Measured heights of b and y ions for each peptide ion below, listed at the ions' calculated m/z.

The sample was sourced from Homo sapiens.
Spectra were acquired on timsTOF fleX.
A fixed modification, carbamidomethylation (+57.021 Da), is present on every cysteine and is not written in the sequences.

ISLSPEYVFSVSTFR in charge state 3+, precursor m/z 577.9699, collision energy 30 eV
790.398 -> 81 [b7]
843.436 -> 57 [y7]
889.467 -> 60 [b8]
942.504 -> 100 [y8]
1036.535 -> 79 [b9]
1105.568 -> 55 [y9]

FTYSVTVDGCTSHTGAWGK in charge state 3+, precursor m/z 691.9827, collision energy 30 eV
913.412 -> 89 [y17(2+)]
913.430 -> 40 [b8]
944.458 -> 69 [y9]
963.936 -> 64 [y18(2+)]
964.418 -> 100 [b18(2+)]
1161.511 -> 69 [y11]

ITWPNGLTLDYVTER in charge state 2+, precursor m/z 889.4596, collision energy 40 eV
782.368 -> 64 [y6]
883.467 -> 49 [b8]
895.452 -> 41 [y7]
996.500 -> 100 [y8]
1109.584 -> 54 [y9]
1166.605 -> 50 [y10]

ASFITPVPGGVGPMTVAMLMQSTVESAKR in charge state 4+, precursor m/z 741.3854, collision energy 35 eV
726.371 -> 30 [y13(2+)]
877.474 -> 43 [y8]
891.949 -> 46 [y16(2+)]
927.493 -> 38 [b10]
940.476 -> 50 [y17(2+)]
968.986 -> 100 [y18(2+)]
1005.532 -> 53 [y9]
1026.562 -> 21 [b11]
1083.583 -> 19 [b12]
1124.068 -> 45 [y22(2+)]
1136.573 -> 39 [y10]

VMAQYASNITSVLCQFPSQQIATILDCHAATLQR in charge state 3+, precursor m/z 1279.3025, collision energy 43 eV
978.471 -> 100 [b9]
1012.023 -> 62 [y18(2+)]
1079.519 -> 37 [b10]
1085.557 -> 63 [y19(2+)]
1149.587 -> 68 [y20(2+)]
1166.551 -> 38 [b11]

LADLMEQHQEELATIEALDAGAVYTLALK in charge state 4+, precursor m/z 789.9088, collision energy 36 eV
468.282 -> 16 [y9(2+)]
708.429 -> 43 [y6]
805.380 -> 70 [b14(2+)]
807.497 -> 49 [y7]
861.922 -> 62 [b15(2+)]
878.535 -> 34 [y8]
926.443 -> 100 [b16(2+)]
935.556 -> 72 [y9]
938.440 -> 35 [b8]
961.962 -> 54 [b17(2+)]
1006.593 -> 96 [y10]
1018.504 -> 95 [b18(2+)]
1121.620 -> 55 [y11]
1195.541 -> 38 [b10]
1234.704 -> 16 [y12]

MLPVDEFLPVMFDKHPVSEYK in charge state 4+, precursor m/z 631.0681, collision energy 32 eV
918.971 -> 100 [y15(2+)]
945.475 -> 34 [b8]
987.526 -> 59 [y8]
1041.006 -> 54 [y17(2+)]
1042.023 -> 62 [b18(2+)]
1042.528 -> 18 [b9]
1102.553 -> 21 [y9]
1139.067 -> 98 [y19(2+)]

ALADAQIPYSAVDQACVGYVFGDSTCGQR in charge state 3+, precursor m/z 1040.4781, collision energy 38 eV
1027.426 -> 34 [y9]
1030.520 -> 32 [b10]
1088.973 -> 100 [y20(2+)]
1126.495 -> 74 [y10]

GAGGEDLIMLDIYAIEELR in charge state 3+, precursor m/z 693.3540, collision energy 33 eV
487.178 -> 79 [b6]
730.409 -> 16 [y6]
844.387 -> 40 [b9]
893.473 -> 16 [y7]
957.471 -> 52 [b10]
1072.498 -> 100 [b11]
1121.584 -> 42 [y9]

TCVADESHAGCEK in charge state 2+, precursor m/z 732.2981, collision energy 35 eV
788.336 -> 26 [y7]
900.352 -> 6 [b8]
917.378 -> 32 [y8]
971.389 -> 26 [b9]
1028.410 -> 31 [b10]
1032.405 -> 100 [y9]
1103.442 -> 31 [y10]
1202.511 -> 19 [y11]

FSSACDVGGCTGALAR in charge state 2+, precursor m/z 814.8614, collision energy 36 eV
767.303 -> 100 [b7]
862.420 -> 14 [y9]
881.346 -> 27 [b9]
961.488 -> 49 [y10]
1076.515 -> 29 [y11]

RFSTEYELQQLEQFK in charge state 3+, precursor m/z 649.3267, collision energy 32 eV
913.405 -> 47 [b7]
920.484 -> 84 [y7]
1026.489 -> 93 [b8]
1033.568 -> 79 [y8]
1162.610 -> 100 [y9]